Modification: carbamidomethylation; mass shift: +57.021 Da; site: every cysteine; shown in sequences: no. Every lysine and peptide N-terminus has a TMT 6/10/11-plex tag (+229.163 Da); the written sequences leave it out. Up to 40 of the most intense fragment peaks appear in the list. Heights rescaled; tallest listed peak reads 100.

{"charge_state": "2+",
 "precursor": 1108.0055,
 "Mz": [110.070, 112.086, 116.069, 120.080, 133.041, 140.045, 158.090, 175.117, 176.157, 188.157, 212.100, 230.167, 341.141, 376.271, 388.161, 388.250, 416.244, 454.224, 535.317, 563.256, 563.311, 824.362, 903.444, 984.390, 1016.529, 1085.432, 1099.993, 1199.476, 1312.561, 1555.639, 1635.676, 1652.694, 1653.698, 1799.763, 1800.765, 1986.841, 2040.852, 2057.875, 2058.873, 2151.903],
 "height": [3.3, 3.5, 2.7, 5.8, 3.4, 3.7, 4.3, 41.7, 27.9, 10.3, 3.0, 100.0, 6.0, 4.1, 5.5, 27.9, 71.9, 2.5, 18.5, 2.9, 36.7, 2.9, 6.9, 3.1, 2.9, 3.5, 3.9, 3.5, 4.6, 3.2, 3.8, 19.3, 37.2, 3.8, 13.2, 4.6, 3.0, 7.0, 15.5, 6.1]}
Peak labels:
175.117: y1
563.256: y4
824.362: y6
984.390: y7
1085.432: y8
1199.476: y9
1312.561: y10
1555.639: y13
1652.694: y14
1799.763: y15
416.244: b1
563.311: b2
903.444: b6
1016.529: b7
158.090: y1-NH3
1635.676: y14-NH3
388.250: a1
535.317: a2
212.100: PGG internal
341.141: PGGE internal
388.161: NCL internal
454.224: PGGEL internal
112.086: immonium R-NH3
120.080: immonium F
133.041: immonium C(cam)
230.167: tag ion
1653.698: y14 isotope
Top hit: WFPGGELNTCFNCLDR - very high, 99%
Theoretical neutral mass: 2214.0189 Da
Error: -10.1 ppm
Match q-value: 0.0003
Source protein: Acyl-CoA synthetase short-chain family member 3, mitochondrial (NEMVEDRAFT_v1g158601, A7RH51)
Position in protein: 99-114
Protein's organism: Nematostella vectensis
Measured neutral mass: 2213.996 Da
Order not shown by the fragments: G4-E6, F11-N12, C13-D15

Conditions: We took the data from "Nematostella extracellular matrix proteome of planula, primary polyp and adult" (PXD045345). The sample was obtained from Nematostella vectensis. enzyme=trypsin. MS instrument: Q Exactive.